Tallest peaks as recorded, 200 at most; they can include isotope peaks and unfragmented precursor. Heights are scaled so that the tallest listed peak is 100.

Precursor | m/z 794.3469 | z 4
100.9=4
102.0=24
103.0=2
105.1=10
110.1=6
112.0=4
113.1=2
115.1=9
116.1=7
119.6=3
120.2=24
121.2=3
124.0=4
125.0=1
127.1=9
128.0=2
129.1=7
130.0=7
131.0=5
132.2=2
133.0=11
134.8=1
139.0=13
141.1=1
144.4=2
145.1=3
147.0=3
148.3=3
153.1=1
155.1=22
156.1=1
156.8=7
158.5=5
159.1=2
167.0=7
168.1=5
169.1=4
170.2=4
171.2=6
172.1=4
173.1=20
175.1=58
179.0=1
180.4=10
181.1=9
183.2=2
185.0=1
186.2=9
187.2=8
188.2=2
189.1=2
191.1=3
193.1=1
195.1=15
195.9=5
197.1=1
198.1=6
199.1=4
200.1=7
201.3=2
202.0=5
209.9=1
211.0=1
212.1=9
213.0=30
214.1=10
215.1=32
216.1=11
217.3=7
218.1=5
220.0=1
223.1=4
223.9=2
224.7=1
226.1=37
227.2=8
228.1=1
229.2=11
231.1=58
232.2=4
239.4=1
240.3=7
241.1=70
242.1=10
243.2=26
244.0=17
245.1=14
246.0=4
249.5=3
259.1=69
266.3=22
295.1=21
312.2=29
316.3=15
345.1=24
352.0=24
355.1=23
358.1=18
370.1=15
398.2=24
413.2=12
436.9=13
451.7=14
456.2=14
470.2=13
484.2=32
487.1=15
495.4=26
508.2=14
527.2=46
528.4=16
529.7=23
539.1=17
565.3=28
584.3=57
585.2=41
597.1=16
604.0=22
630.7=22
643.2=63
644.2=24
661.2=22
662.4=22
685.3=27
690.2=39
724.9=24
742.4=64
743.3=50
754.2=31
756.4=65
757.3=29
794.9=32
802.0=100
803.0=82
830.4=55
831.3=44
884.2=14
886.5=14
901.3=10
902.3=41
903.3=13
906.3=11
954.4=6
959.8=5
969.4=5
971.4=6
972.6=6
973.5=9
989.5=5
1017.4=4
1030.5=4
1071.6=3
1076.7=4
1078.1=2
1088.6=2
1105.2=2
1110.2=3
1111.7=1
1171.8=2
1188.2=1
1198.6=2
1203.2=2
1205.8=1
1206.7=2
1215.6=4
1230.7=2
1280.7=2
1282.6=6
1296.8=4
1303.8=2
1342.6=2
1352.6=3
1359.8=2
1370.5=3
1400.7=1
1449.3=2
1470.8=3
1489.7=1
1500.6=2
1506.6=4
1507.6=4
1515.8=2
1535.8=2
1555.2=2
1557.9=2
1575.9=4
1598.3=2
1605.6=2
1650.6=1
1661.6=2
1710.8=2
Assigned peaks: 175.1 -> y1 +R, 312.2 -> y2 +H, 413.2 -> y3 +T, 470.2 -> y4 +G, 527.2 -> y5 +G, 584.3 -> y6 +G, 685.3 -> y7 +T, 742.4 -> y8 +G, 902.3 -> y9 +C[+57.0215], 451.7 -> y9 2+, 989.5 -> y10 +S, 495.4 -> y10 2+, 724.9 -> y15 2+, 802.0 -> y17 2+ +PG, 830.4 -> y18 2+ +G, 597.1 -> y19 3+ +E, 1088.6 -> y22 2+ +EEE, 259.1 -> b2 +EE, 358.1 -> b3 +V, 565.3 -> b9 2+, 1515.8 -> b12 +EEE, 295.1 -> y2-NH3, 971.4 -> y10-H2O, 241.1 -> b2-H2O, 643.2 -> b5-H2O, 756.4 -> b6-H2O, 102.0 -> a1, 231.1 -> a2, 661.2 -> b5 or y13 2+, 110.1 -> imm H, 120.2 -> imm F, 528.4 -> y5 iso1, 644.2 -> b5-H2O iso1, 757.3 -> b6-H2O iso1, 903.3 -> y9 iso1
Suggested sequence: EEVFRLPQEEEEGPGAGDESSC[+57.0215]GTGGGTHR
Reliability: 99%
Alternatives: n/a
Chemical formula: C128H196N40O53S | Matched intensity: 45% | Cleavages seen: 18 of 29 | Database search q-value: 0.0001 | Order taken from the database: F4-Q8, P14-G15, A16-S20

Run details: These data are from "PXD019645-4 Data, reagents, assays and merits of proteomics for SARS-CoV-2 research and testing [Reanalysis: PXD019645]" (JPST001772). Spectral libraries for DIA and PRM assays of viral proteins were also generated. Peptides were produced with trypsin as the protease. For these measurements the instrument was Orbitrap Fusion Lumos. MS2 resolution: low (0.5 m/z tolerance).